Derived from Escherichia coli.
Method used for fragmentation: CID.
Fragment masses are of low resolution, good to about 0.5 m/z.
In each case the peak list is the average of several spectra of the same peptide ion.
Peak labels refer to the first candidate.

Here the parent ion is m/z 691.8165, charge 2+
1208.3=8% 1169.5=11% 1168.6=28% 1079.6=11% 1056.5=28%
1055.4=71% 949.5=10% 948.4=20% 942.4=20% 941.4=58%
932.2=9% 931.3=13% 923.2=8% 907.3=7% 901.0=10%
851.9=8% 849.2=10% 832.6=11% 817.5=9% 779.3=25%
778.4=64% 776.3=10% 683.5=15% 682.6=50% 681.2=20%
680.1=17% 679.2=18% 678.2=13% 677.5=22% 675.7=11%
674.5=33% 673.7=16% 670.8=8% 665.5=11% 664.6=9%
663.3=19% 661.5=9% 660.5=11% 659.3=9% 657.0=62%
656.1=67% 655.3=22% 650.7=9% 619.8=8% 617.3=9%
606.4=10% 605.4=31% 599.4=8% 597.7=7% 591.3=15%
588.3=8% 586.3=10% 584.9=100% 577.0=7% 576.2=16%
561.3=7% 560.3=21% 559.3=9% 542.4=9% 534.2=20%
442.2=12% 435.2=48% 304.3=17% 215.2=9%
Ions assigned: 304.3 is y2; 435.2 is y3; 534.2 is y4; 663.3 is y5; 778.4 is y6; 941.4 is y7; 1055.4 is y8; 1168.6 is y9; 584.9 is y9^2; 215.2 is b2; 442.2 is b4; 605.4 is b5; 849.2 is b7; 948.4 is b8; 1079.6 is b9; 588.3 is b5-17; 682.6 is p-18^2; 606.4 is b5 13C; 779.3 is y6 13C; 942.4 is y7 13C; 949.5 is b8 13C; 1056.5 is y8 13C; 1169.5 is y9 13C
Possible identities: {"DVLNYDEVMER": "99%"}
Mods: none | Formula: C58H91N15O22S | Bond coverage: 8 of 10 | Source protein: Formate acetyltransferase 1 (pflB, P09373) | Protein's organism: Escherichia coli | Stretches of unproven order: D1-V2, E10-R11